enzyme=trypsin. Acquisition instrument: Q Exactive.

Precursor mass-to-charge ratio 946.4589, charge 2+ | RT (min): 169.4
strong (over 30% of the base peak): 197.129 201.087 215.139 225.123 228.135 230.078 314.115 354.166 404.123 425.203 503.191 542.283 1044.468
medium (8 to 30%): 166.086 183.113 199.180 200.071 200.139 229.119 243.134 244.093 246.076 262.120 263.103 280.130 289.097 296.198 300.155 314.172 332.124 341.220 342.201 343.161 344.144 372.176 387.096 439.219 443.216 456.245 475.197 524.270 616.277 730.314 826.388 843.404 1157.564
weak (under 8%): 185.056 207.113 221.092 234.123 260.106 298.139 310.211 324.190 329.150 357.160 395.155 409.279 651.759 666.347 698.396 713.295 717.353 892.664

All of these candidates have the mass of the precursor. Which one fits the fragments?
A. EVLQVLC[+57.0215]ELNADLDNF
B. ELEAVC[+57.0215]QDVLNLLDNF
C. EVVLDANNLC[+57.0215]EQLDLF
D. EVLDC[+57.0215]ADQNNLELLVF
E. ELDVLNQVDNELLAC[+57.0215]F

Option: B; peptide: ELEAVC[+57.0215]QDVLNLLDNF.

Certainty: 99%
Interpreted peaks: y1+ at 166.09, a2+ at 215.14, b2-H2O+ at 225.12, b2+ at 243.13, y2-H2O+ at 262.12, y2-NH3+ at 263.10, y2+ at 280.13, internal EAV at 300.16, internal LEA at 314.17, internal LNL at 341.22, internal LLD at 342.20, internal QDV at 343.16, b3-H2O+ at 354.17, b3+ at 372.18, y3+ at 395.16, internal C[+57.0215]QD at 404.12, b4-H2O+ at 425.20, b4+ at 443.22, internal QDVL at 456.25, internal VC[+57.0215]QD at 503.19, b5-H2O+ at 524.27, b5+ at 542.28, y6-H2O+ at 717.35, b9+ at 1044.47, b10+ at 1157.56